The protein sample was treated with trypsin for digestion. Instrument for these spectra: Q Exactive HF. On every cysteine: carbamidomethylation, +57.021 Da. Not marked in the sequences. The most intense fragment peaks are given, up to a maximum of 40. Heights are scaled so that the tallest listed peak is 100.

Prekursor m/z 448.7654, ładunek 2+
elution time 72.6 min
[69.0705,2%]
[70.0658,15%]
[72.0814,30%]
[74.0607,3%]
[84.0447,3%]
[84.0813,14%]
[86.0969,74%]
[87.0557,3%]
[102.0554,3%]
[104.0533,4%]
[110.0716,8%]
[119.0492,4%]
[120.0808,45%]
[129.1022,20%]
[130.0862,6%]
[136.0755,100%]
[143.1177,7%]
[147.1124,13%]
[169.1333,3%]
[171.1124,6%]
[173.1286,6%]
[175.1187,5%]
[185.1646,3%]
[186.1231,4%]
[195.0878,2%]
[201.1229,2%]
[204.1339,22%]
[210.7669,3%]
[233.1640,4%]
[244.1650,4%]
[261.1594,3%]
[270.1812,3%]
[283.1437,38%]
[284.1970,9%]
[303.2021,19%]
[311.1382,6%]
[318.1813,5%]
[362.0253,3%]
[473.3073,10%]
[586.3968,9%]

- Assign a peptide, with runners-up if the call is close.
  {"YFIGIVGK": 0.99}

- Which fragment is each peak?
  [(147.1124, "y1"), (204.1339, "y2"), (303.2021, "y3"), (473.3073, "y5"), (586.3968, "y6"), (311.1382, "b2"), (129.1022, "y1-H2O"), (130.0862, "y1-NH3"), (186.1231, "y2-H2O"), (283.1437, "a2"), (143.1177, "internal IG-CO"), (171.1124, "internal IG"), (233.1640, "internal FI-CO"), (261.1594, "internal FI"), (270.1812, "internal GIV"), (284.1970, "internal IGI"), (318.1813, "internal FIG"), (72.0814, "V immonium"), (84.0813, "K-NH3 immonium"), (86.0969, "L/I immonium"), (120.0808, "F immonium"), (136.0755, "Y immonium")]

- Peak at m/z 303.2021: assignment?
  Ion y3 is the peak at m/z 303.2021: the last 3 residues (VGK), charge 1+.

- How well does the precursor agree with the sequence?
  That is an error of -0.5 ppm, since the calculated m/z is 448.7656.

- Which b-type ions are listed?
  b2.

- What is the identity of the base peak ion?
  The peak at m/z 136.0755 comes from Y immonium, that is, the immonium ion of tyrosine.